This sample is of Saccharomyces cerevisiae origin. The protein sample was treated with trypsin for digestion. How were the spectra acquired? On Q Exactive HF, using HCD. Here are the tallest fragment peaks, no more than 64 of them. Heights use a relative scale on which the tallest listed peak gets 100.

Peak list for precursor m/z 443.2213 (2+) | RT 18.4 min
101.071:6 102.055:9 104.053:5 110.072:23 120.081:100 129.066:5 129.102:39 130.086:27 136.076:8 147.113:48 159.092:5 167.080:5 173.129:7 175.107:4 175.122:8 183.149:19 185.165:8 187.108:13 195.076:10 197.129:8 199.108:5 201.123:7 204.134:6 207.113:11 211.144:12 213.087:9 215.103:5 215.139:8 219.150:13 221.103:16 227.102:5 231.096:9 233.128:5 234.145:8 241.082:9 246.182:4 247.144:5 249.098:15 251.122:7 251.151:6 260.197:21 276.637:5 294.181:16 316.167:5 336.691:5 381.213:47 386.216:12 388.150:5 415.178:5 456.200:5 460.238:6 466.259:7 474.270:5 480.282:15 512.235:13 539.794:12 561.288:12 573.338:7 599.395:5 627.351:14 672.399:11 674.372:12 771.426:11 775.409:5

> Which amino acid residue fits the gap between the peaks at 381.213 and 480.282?
The gap is 99.069, which matches valine (V), residue mass 99.068.

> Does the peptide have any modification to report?
No, none to report.

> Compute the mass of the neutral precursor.
884.428 Da; that is (m/z − 1.00728) times 2.

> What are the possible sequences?
EEFVSFK (prob. 99%)

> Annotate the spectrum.
102.055 -> a1+ | 120.081 -> immonium F | 129.102 -> y1-H2O+ | 130.086 -> y1-NH3+ | 147.113 -> y1+ | 231.096 -> a2+ | 241.082 -> b2-H2O+ | 294.181 -> y2+ | 381.213 -> y3+ | 388.150 -> b3-H2O+ | 480.282 -> y4+ | 627.351 -> y5+

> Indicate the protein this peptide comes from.
Protein SOF1 (SOF1, P33750), residues 101 to 107.

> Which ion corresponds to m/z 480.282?
m/z 480.282 = y4+; the last 4 residues (VSFK), charge 1+.